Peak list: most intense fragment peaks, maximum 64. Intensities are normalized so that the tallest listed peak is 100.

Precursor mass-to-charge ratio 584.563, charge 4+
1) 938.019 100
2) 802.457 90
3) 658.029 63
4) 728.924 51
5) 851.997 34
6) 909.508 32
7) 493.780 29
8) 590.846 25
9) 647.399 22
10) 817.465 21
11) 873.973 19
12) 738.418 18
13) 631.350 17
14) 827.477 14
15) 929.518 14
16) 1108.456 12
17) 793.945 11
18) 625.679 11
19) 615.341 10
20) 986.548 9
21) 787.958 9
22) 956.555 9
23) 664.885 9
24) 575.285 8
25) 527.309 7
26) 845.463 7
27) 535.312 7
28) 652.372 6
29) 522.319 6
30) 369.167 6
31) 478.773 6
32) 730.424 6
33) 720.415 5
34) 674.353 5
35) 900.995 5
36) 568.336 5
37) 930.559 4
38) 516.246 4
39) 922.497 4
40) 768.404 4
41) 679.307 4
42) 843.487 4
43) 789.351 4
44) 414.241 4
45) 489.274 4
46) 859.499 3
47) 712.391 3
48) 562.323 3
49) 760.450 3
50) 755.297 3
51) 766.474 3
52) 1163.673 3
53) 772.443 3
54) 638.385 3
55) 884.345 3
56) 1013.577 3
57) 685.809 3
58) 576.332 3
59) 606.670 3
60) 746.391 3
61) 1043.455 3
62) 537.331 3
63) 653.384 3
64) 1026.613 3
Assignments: 938.019 [y16^2+]; 802.457 [y13^2+]; 658.029 [y17^3+]; 728.924 [y12^2+]; 851.997 [y14^2+]; 909.508 [y15^2+]; 493.780 [y17^4+]; 590.846 [y10^2+]; 647.399 [y11^2+]; 929.518 [y16-17^2+]; 793.945 [y13-17^2+]; 625.679 [y16^3+]; 986.548 [y17^2+]; 535.312 [y13^3+]; 522.319 [y9^2+]; 720.415 [y12-17^2+]; 900.995 [y15-17^2+]; 568.336 [y14^3+]; 516.246 [int. PGDVF]; 679.307 [int. PGDVFY]; 843.487 [y14-17^2+]; 712.391 [y18^3+]; 1163.673 [y10-17]; 638.385 [y11-18^2+]; 606.670 [y15^3+]; 1026.613 [y9-17]
Suggested sequence: EAYPGDVFYLHSRLLERAAK [very high, 99%]
Modifications: none; Species: Arabidopsis thaliana; Order not fixed by the main ion series: E1-A2, S12-K20
Probable co-eluting peptide: RGM(+15.99)DVVDM(+15.99)GNPLSVPVGGATLGR (4+, m/z 583.30): 631.350 [y7]; 730.424 [y8]; 827.477 [y9]; 1013.577 [y11]

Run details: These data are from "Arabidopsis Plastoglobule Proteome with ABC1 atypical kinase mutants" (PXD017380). Sample: Arabidopsis thaliana. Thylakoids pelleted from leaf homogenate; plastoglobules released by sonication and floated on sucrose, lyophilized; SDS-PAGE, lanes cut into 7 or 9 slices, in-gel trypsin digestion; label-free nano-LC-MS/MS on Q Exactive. Recorded for this sample: strain: Col-0; time: 2.5 weeks growth; medium: soil, 16 hour photoperiod. Digestion was done with trypsin. Tandem mass spectra were obtained on Q Exactive.